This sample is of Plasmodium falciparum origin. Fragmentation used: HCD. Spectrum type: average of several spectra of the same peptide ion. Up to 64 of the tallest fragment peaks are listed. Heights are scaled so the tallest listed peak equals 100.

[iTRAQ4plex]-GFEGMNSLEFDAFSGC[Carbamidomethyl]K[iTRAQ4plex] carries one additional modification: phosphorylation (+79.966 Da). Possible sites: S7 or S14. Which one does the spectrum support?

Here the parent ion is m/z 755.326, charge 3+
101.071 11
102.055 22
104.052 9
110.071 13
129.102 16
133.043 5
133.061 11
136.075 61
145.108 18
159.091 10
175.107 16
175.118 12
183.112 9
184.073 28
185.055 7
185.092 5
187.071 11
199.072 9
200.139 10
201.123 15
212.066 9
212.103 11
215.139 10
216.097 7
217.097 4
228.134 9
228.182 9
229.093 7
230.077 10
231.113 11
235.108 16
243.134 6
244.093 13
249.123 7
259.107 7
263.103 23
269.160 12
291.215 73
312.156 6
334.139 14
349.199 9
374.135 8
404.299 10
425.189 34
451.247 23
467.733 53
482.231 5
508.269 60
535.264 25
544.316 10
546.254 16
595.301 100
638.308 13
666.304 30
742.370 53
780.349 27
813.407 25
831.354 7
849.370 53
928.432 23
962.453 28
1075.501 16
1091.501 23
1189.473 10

S7 is the site: [iTRAQ4plex]-GFEGMNS[Phospho]LEFDAFSGC[Carbamidomethyl]K[iTRAQ4plex]. The evidence from y4 at 595.301, y5 at 742.370 and y6 at 813.407 fits S7 and not S14.

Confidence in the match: 99%
Peak identities: [(595.301, "y4"), (291.215, "y1"), (508.269, "y3"), (742.370, "y5"), (849.370, "b7-H3PO4"), (666.304, "b5"), (962.453, "b8-H3PO4"), (780.349, "b6"), (535.264, "b4"), (813.407, "y6"), (928.432, "y7"), (263.103, "int(FD)"), (451.247, "y2"), (1091.501, "b9-H3PO4"), (102.055, "imm. E"), (145.108, "whole tag"), (235.108, "int(FS)"), (1075.501, "y8"), (334.139, "int(FEG)"), (638.308, "a5"), (187.071, "int(EG)"), (215.139, "int(LE-CO)"), (1189.473, "b9"), (104.052, "imm. M"), (349.199, "b2"), (243.134, "int(LE)"), (133.043, "imm. C(cam)"), (217.097, "int(FS-H2O)")]